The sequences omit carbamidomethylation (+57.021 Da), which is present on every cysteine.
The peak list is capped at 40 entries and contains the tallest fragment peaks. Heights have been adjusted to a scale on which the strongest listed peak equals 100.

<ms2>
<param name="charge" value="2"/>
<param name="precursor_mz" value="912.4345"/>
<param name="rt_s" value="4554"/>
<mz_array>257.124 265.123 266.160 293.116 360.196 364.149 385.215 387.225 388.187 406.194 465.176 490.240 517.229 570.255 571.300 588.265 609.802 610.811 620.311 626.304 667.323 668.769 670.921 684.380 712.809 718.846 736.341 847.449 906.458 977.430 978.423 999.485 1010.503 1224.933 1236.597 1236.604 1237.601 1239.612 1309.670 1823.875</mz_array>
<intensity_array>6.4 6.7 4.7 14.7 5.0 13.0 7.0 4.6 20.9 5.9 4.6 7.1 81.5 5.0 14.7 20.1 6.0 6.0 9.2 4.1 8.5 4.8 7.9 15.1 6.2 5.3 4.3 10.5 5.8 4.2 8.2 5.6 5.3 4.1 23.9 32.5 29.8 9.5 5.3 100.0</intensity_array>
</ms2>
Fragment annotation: y2-H2O 266.160 | int YE 293.116 | a3 360.196 | int YEA 364.149 | y3 385.215 | b3 388.187 | int IYE 406.194 | b4 517.229 | b5-H2O 570.255 | y4 571.300 | b5 588.265 | y9-H2O^2+ 609.802 | y5 684.380 | y11^2+ 718.846 | y6 847.449 | b8 977.430 | y7 1010.503 | y9 1236.604 | y9 isotope 1237.601 | precursor 1823.875
Call: [Gln->pyro-Glu]-QIYEAPEYYLWTHK
Match probability: 99%
Also possible: none
Modified residues: cyclisation to pyroglutamate on the N-terminus
Molecular formula: C89H118N18O24
Calculated monoisotopic mass: 1822.8566 Da
Mass error: -1.2 ppm
Bond coverage: 8 of 13

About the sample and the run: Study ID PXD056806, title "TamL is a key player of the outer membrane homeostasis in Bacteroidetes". The origin of the sample is Flavobacterium johnsoniae. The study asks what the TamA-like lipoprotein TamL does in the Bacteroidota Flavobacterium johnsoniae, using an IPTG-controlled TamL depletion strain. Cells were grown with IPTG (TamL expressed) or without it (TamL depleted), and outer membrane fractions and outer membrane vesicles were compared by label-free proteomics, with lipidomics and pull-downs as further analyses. The sample: medium: CYE medium. Enzymatic digestion was performed using trypsin. The spectra were recorded on timsTOF Pro.